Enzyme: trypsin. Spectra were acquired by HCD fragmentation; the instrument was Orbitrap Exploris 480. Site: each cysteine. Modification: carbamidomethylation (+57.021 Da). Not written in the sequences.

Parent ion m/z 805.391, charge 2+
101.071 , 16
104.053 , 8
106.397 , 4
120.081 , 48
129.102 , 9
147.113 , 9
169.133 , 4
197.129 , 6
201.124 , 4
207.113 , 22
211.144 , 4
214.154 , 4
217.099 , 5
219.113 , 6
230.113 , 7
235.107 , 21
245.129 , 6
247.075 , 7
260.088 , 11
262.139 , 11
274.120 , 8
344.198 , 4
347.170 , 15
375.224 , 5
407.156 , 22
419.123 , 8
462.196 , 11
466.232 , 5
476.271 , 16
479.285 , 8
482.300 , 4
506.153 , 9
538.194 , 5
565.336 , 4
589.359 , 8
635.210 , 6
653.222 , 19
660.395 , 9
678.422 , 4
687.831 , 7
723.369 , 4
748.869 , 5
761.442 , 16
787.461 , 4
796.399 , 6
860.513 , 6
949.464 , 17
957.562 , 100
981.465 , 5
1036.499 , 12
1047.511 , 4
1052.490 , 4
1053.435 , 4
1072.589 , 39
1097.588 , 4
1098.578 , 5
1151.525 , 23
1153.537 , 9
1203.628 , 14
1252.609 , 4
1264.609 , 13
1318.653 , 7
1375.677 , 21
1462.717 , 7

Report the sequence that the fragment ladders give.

Precursor neutral mass is 1608.767 Da (m/z 805.391, charge state 2+).

Start at 19.018 (water plus a proton) and follow the y series from the C-terminus:
y1 147.113: +128.095 = K
y2 262.139: +115.026 = D
y3 375.224: +113.085 = L/I
y4 476.271: +101.047 = T
y5 589.359: +113.088 = L/I
y6 660.395: +71.036 = A
y7 761.442: +101.047 = T
y8 860.513: +99.071 = V
y9 957.562: +97.049 = P
y10 1072.589: +115.027 = D
y11 1203.628: +131.039 = M
y12 1318.653: +115.025 = D
y13 1375.677: +57.024 = G
y14 1462.717: +87.040 = S
MH+ minus the last y ion: 147.06 = F

Start at 1.007 (a proton) and follow the b series from the N-terminus:
b2 235.107: +234.100 = a gap (could be A + Y, or F + S, or H + P, in either order)
b4 407.156: +172.049 = a gap (could be D + G, in either order)
b5 538.194: +131.038 = M
b6 653.222: +115.028 = D

Matched peptide: FSGDMDPVTALTIDK. Calculated mass: 1608.771 Da. These steps cannot tell L from I.

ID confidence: confident
Peak labels: {"957.562": "y9", "120.081": "Imm-F", "1072.589": "y10", "407.156": "b4", "207.113": "a2", "235.107": "b2", "1375.677": "y13", "653.222": "b6", "761.442": "y7", "476.271": "y4", "1203.628": "y11", "260.088": "int SGD", "262.139": "y2", "147.113": "y1", "129.102": "y1-H2O", "660.395": "y6", "104.053": "Imm-M", "419.123": "int GDMD", "589.359": "y5", "479.285": "y9^2", "274.120": "b3-H2O", "1318.653": "y12", "247.075": "int DM", "1462.717": "y14", "860.513": "y8", "197.129": "int PV", "635.210": "b6-H2O", "217.099": "b2-H2O", "375.224": "y3", "538.194": "b5", "169.133": "int PV-CO", "482.300": "int PVTAL", "201.124": "int VT"}
Likely also present: FAQIDSPESGIMTSK (2+, m/z 805.89): b2 219.113, b3 347.170, y4 466.232, y7 723.369, y9 949.464, y10 1036.499, y11 1151.525, y12 1264.609